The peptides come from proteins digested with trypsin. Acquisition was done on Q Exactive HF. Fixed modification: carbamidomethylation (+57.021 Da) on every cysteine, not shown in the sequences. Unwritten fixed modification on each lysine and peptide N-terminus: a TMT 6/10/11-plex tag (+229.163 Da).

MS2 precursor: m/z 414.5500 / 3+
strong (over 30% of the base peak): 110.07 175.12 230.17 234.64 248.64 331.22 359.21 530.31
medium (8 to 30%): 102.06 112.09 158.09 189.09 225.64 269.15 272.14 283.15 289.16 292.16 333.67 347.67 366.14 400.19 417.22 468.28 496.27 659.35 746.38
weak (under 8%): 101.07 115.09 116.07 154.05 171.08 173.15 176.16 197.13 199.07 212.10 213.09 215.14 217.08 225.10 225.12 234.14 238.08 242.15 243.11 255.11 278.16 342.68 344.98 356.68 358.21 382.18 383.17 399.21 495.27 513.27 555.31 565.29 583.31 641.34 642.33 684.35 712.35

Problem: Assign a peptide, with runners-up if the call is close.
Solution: EHSELQNR [90%]

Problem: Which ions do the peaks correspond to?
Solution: 101.07 is Imm-Q | 102.06 is Imm-E | 110.07 is Imm-H | 112.09 is Imm-R-17 | 158.09 is y1-17 | 175.12 is y1 | 189.09 is int SE-28 | 199.07 is int SE-18 | 217.08 is int SE | 225.10 is int HS | 230.17 is intact tag | 242.15 is int LQ | 243.11 is int QN | 248.64 is b2^2 | 272.14 is y2-17 | 283.15 is b3-18^2 | 289.16 is y2 | 292.16 is b3^2 | 331.22 is a1 | 347.67 is b4-18^2 | 356.68 is b4^2 | 359.21 is b1 | 399.21 is y3-18 | 400.19 is y3-17 | 417.22 is y3 | 468.28 is a2 | 496.27 is b2 | 513.27 is y4-17 | 530.31 is y4 | 555.31 is a3 | 565.29 is b3-18 | 583.31 is b3 | 641.34 is y5-18 | 659.35 is y5 | 684.35 is a4 | 712.35 is b4 | 746.38 is y6

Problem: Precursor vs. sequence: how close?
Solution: Referenced to the computed m/z of 414.5527, the error is -6.5 ppm.

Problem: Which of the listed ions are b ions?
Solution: b1, b2, b3 and b4.

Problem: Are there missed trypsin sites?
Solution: Zero missed sites.